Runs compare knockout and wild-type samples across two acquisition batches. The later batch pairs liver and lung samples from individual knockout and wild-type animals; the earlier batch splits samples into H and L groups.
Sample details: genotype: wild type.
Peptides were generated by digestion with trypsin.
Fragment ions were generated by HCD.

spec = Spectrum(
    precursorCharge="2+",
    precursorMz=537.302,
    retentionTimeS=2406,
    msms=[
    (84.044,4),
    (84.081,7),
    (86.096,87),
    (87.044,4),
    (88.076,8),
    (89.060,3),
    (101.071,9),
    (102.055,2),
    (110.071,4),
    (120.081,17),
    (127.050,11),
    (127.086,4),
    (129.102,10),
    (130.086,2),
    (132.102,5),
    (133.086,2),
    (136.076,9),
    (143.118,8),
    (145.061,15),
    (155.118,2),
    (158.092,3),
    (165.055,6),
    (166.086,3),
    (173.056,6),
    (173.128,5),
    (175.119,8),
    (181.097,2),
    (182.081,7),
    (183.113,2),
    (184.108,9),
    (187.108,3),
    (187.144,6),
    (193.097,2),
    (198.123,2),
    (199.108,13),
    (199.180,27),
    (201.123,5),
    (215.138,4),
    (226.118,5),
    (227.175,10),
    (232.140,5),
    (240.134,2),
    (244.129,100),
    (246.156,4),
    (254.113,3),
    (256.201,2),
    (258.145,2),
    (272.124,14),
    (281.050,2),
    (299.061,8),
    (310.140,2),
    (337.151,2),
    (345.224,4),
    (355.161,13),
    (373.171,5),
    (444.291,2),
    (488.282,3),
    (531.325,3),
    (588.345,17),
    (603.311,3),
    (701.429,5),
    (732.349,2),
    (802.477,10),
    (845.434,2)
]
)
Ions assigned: L/I immonium 86.096 | a1 145.061 | y1-NH3 158.092 | b1 173.056 | VT-CO internal 173.128 | y1 175.119 | VT-H2O internal 183.113 | SV internal 187.108 | TL-CO internal 187.144 | VT internal 201.123 | TL internal 215.138 | y2 232.140 | LGS-H2O internal 240.134 | a2 244.129 | b2-H2O 254.113 | LGS internal 258.145 | b2 272.124 | y3 345.224 | b3-H2O 355.161 | b3 373.171 | y4 444.291 | y5 531.325 | y6 588.345 | y7 701.429 | y8 802.477
Potential peptides:
1. [Carbamidomethyl]-DVTLGSVLGR (0.80)
2. D[Carbamidomethyl]VTLGSVLGR (0.05)
These differ only in where the modification sits.
Observed mass: 1072.589 Da